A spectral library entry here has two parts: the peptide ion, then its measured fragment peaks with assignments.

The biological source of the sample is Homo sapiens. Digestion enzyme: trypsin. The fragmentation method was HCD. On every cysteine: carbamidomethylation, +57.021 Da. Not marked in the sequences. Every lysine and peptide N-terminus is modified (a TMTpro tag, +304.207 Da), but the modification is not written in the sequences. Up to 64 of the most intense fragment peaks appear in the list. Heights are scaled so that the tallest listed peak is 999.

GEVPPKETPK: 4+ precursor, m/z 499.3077
[173.128,67];[175.119,361];[230.170,158];[233.180,57]
[272.171,429];[274.689,237] y2^2;[305.213,201] tag ion;[314.211,72]
[323.224,230];[341.192,62];[362.235,90] b1;[378.732,171]
[388.287,202];[392.245,71];[415.258,57];[445.274,79]
[445.776,411];[451.318,336] y1;[461.303,121];[463.282,170] a2
[466.273,87];[466.605,119];[466.957,371];[468.961,66] y7^3
[472.959,128];[478.251,66];[479.675,97];[479.877,196]
[480.078,540];[480.279,240];[483.680,336];[491.277,999] b2
[505.328,60];[508.788,63];[519.291,141];[519.541,68]
[530.360,81] y2-18;[531.804,104];[532.054,265];[536.303,80]
[548.371,789] y2;[559.562,67];[559.811,95];[560.061,76]
[560.563,80];[561.064,83];[561.315,76];[562.350,287] a3
[590.345,946] b3;[601.664,65];[608.880,80] b6^2;[610.867,57]
[611.365,153];[613.370,89];[614.372,117];[622.872,71]
[629.849,71];[654.411,131] y6^2;[655.692,67];[659.403,167] PKE internal
[673.402,82] b7^2;[756.456,58] PPKE internal;[760.452,82] y4-18;[1060.584,69]
Conf.: 99%

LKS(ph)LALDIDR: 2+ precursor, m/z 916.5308
[120.080,12];[158.092,14] y1-17;[175.119,152] y1;[227.842,23]
[230.170,34];[233.180,14];[273.119,12] y2-17;[296.160,13]
[305.213,33] tag ion;[323.224,15];[388.287,16];[403.229,90] y3
[418.297,24] b1;[451.319,19];[518.255,20] y4;[631.338,11] y5
[702.374,14] y6;[789.992,10];[815.458,19] y7;[816.462,21]
[850.597,12] b2;[854.044,17];[859.036,30];[867.540,43] precursor-98^2
[868.040,999];[876.544,11];[877.047,159];[885.484,14]
[908.024,13];[919.620,15] b3-98;[920.620,15] b3-98 iso1;[1317.785,14]
[1331.851,13] b7-98;[1332.853,33];[1430.836,12];[1502.904,10]
[1505.911,21];[1556.917,15];[1559.935,16];[1560.959,36]
[1561.938,16];[1572.946,33];[1573.941,92];[1576.947,74]
[1578.953,84];[1580.956,94];[1591.951,18];[1595.960,10]
[1598.969,15];[1604.942,16];[1606.947,12]
Conf.: 99%